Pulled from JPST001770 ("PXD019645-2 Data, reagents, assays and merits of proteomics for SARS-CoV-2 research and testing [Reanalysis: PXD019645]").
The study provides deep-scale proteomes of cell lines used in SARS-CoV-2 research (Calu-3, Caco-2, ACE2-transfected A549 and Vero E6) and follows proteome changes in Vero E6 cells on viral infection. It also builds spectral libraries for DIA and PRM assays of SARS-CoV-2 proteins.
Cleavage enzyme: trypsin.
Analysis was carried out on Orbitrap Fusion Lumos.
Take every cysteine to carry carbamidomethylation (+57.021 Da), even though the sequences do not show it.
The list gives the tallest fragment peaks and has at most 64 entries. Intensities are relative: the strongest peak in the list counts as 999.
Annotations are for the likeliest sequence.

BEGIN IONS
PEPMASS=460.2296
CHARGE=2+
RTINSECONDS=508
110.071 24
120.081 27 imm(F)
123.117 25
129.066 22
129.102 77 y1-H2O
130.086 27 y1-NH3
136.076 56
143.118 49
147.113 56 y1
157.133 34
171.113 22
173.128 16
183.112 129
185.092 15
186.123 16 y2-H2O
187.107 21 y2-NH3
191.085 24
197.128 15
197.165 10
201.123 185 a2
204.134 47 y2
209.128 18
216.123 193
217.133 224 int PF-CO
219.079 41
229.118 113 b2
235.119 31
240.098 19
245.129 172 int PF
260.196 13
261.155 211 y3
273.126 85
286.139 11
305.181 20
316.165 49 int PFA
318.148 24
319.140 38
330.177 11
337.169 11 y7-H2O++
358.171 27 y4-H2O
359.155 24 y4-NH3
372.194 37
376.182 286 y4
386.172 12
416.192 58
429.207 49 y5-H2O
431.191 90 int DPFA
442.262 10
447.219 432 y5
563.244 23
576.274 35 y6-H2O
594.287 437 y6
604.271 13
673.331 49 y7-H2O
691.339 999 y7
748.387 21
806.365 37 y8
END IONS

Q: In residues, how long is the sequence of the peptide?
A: Its length is 9 residues.

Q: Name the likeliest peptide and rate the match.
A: LDPFADGGK (prob. 0.99)

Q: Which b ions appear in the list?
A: b2.

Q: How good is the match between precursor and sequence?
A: m/z (calc) = 460.2296; error = -0.1 ppm.